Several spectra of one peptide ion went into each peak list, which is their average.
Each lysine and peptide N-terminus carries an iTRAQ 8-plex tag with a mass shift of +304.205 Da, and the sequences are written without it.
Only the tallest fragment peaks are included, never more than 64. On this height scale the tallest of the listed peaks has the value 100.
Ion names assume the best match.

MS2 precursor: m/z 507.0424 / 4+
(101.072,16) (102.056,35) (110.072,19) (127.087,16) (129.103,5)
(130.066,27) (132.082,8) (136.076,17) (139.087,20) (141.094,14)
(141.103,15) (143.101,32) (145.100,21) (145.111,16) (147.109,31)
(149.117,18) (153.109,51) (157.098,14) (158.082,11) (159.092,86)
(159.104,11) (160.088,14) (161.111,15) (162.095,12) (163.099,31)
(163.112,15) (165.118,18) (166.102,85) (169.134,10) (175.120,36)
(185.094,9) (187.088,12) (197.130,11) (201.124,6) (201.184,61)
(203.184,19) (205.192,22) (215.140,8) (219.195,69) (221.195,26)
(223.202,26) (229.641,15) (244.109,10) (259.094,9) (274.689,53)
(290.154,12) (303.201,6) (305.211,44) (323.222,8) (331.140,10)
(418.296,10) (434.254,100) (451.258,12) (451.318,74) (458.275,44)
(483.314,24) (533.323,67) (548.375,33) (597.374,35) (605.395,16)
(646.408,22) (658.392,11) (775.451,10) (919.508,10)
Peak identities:
y1 451.318
y2 548.375
y2++ 274.689
y3 605.395
y3++ 303.201
b1 434.254
b2 533.323
b3 646.408
b4 775.451
b6 919.508
internal SGW 331.140
E immonium 102.056
W immonium 159.092
cleaved tag 305.211
Matches:
1. EVLESGWITTGPK, probability 0.99
Mods: only the fixed ones
Monoisotopic mass: 2024.1404 Da
Bonds covered: 8 of 12
Protein: UDP-4-amino-4-deoxy-L-arabinose--oxoglutarate aminotransferase (arnB, P77690)
Protein positions: 28-40
Residues whose order the peaks leave open: S5-G6, W7-T10

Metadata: Source organism: Escherichia coli. Fragmentation by HCD.